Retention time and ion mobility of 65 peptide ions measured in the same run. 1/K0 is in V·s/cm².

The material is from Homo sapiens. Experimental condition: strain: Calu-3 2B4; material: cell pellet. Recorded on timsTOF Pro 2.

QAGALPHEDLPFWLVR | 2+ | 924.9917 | 46.0 min | 1.134
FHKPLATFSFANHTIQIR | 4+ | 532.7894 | 35.7 min | 0.883
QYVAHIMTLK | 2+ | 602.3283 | 26.0 min | 0.936
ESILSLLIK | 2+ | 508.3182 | 50.1 min | 0.858
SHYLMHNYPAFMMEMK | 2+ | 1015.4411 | 37.0 min | 1.196
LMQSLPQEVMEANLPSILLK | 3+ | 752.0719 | 53.9 min | 1.015
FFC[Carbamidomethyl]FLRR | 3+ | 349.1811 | 33.0 min | 0.698
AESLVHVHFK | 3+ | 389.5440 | 19.6 min | 0.700
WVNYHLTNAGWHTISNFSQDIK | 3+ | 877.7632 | 41.4 min | 1.012
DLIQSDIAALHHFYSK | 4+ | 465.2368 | 43.8 min | 0.771
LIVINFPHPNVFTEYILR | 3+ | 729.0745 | 52.3 min | 0.919
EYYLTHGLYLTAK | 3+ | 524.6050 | 36.4 min | 0.875
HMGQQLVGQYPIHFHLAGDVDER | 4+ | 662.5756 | 37.1 min | 0.926
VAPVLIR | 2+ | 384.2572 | 24.7 min | 0.764
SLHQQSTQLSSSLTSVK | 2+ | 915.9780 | 24.0 min | 1.145
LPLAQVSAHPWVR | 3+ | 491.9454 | 35.4 min | 0.852
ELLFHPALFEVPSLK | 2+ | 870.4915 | 49.1 min | 1.137
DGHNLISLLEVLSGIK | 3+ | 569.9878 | 56.7 min | 0.846
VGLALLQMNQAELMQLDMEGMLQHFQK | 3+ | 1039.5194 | 54.9 min | 1.221
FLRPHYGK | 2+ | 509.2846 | 11.5 min | 0.871
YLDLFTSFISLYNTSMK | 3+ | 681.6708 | 58.2 min | 0.920
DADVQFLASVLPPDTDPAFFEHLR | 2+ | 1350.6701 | 54.0 min | 1.432
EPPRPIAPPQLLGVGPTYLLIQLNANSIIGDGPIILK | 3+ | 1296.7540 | 58.3 min | 1.232
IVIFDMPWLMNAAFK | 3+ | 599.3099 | 57.1 min | 0.871
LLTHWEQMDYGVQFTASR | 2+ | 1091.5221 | 41.0 min | 1.234
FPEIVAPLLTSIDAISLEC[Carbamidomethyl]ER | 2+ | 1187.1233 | 57.2 min | 1.345
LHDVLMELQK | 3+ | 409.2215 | 30.7 min | 0.733
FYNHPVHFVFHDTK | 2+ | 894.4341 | 23.6 min | 1.116
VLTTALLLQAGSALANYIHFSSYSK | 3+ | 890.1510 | 56.5 min | 1.148
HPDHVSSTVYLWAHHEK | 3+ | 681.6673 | 19.9 min | 0.943
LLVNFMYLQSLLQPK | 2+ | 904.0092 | 55.9 min | 1.236
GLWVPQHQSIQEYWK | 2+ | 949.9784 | 39.2 min | 1.135
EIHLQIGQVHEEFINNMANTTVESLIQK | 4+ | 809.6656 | 48.2 min | 1.029
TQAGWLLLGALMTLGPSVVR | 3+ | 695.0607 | 58.5 min | 0.981
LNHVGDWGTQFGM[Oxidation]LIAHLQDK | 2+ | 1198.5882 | 47.0 min | 1.343
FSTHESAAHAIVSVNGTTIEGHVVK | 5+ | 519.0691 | 29.2 min | 0.897
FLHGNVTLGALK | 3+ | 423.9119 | 31.3 min | 0.749
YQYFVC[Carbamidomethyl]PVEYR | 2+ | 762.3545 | 38.2 min | 1.036
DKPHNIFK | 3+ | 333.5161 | 9.2 min | 0.701
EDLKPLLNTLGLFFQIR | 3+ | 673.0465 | 57.2 min | 0.988
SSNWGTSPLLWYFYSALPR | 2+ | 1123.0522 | 57.3 min | 1.253
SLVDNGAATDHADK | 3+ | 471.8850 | 19.0 min | 0.745
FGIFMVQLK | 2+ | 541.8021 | 47.6 min | 0.879
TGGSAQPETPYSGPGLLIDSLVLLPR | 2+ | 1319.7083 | 56.0 min | 1.357
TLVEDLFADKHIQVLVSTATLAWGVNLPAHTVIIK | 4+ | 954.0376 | 55.2 min | 1.198
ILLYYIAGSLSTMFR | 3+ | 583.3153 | 57.0 min | 0.918
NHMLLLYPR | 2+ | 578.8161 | 30.4 min | 0.942
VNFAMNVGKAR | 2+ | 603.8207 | 22.3 min | 0.955
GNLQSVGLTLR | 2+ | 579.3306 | 33.3 min | 0.907
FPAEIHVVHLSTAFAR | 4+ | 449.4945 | 37.5 min | 0.840
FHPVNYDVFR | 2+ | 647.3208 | 31.8 min | 0.942
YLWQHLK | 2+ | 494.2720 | 25.5 min | 0.854
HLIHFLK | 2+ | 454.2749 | 19.3 min | 0.839
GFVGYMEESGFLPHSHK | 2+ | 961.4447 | 37.2 min | 1.217
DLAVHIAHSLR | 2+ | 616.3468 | 24.9 min | 0.978
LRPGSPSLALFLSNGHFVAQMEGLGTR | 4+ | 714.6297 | 47.6 min | 1.019
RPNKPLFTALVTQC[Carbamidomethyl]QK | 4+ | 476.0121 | 26.8 min | 0.806
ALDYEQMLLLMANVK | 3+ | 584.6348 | 53.4 min | 0.872
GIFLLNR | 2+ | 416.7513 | 37.3 min | 0.792
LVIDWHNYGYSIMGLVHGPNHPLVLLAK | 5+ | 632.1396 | 50.3 min | 0.958
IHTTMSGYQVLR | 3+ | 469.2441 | 25.0 min | 0.766
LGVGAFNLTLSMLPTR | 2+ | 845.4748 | 52.3 min | 1.114
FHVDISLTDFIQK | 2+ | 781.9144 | 46.6 min | 1.062
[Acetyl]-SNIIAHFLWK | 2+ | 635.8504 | 43.3 min | 0.970
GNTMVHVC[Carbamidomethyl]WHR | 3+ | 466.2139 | 19.3 min | 0.743